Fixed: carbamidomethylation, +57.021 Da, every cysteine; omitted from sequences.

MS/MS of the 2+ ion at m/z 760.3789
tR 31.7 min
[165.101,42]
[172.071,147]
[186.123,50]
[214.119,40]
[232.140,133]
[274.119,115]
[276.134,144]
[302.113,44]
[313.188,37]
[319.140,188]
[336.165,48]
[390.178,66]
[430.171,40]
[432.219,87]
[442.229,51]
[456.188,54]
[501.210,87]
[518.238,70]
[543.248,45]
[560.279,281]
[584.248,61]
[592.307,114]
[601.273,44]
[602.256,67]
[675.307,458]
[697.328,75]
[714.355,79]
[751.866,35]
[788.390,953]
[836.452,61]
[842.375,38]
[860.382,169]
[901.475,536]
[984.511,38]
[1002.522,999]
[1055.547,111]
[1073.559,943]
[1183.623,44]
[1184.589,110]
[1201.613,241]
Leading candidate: GNFQATIIDQAEGR (firm, 99%)
Elemental formula: C64H102N20O23 | Monoisotopic mass: 1518.7427 Da | Mass error: +0.4 ppm | Explained intensity: 88% | Bonds covered: 10 of 13 | Source protein: Heme-binding protein A (hbpA, A0A0D8FTQ9) | Organism: Ferrimicrobium acidiphilum | Precursor neutral mass: 1518.743 Da | Residues the ladder does not order: G1-N2, A11-E12, G13-R14
Marked peaks: 1002.52 (y9); 788.39 (y7); 1073.56 (y10); 901.48 (y8); 675.31 (y6); 560.28 (y5); 1201.61 (y11); 319.14 (b3); 172.07 (b2); 276.13 (internal FQ); 232.14 (y2); 592.31 (y11-H2O++); 1055.55 (y10-H2O); 1184.59 (y11-NH3); 501.21 (b5-NH3); 432.22 (y4); 714.36 (b7-H2O); 518.24 (b5); 602.26 (b6-NH3); 390.18 (internal NFQ); 442.23 (y8-H2O++); 543.25 (y5-NH3); 302.11 (b3-NH3); 601.27 (b6-H2O); 430.17 (b4-NH3); 984.51 (y9-H2O); 751.87 (prec-NH3++)

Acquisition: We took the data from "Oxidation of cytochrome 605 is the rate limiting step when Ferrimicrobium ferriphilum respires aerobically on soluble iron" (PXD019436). Source species: Ferrimicrobium acidiphilum DSM 19497. Sample details: strain: DSM 19497; material: cells. The digesting enzyme was trypsin. Fragmentation was carried out by HCD, with Orbitrap Fusion as the instrument.